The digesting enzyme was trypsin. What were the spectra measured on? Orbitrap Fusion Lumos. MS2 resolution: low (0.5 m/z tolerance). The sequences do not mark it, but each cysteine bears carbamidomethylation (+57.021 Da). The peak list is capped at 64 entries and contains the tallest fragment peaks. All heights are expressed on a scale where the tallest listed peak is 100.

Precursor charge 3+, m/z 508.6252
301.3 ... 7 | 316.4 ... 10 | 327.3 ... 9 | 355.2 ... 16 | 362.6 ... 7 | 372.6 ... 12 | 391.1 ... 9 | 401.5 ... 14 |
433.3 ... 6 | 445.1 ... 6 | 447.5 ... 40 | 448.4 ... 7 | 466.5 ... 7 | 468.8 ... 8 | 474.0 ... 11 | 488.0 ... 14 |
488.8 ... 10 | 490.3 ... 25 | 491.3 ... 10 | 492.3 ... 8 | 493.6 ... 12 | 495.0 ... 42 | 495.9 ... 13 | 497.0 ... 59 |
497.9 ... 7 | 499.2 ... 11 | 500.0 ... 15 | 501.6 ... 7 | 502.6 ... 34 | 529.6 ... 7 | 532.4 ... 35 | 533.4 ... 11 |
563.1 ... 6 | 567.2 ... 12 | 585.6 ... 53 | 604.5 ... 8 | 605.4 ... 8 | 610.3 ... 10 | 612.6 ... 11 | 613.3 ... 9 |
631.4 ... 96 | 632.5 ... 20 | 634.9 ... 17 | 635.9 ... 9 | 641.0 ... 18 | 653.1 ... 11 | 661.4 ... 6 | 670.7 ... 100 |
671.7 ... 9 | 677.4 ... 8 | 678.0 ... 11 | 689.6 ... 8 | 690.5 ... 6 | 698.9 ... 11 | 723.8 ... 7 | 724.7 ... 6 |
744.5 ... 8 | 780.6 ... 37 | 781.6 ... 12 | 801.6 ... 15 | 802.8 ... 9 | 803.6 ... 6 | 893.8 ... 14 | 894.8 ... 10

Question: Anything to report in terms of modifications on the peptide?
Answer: No, nothing to report.

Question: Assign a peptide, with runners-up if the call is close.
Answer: ALGLPTGLGIVCAGPK - firm

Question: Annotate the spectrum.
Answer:
- y3, 301.3
- y6(2+), 316.4
- a4, 327.3
- b4 or y4-NH3, 355.2
- b9(2+), 391.1
- y8(2+), 401.5
- b10(2+), 447.5
- b11-H2O(2+), 488.0
- b11(2+), 497.0
- parent-H2O(3+), 502.6
- y5, 532.4
- y5 iso1, 533.4
- y12(2+), 585.6
- b13(2+), 612.6
- y6, 631.4
- y6 iso1, 632.5
- b14(2+), 641.0
- y14(2+), 670.7
- b15(2+), 689.6
- y7, 744.5
- b9, 780.6
- b9 iso1, 781.6
- y8, 801.6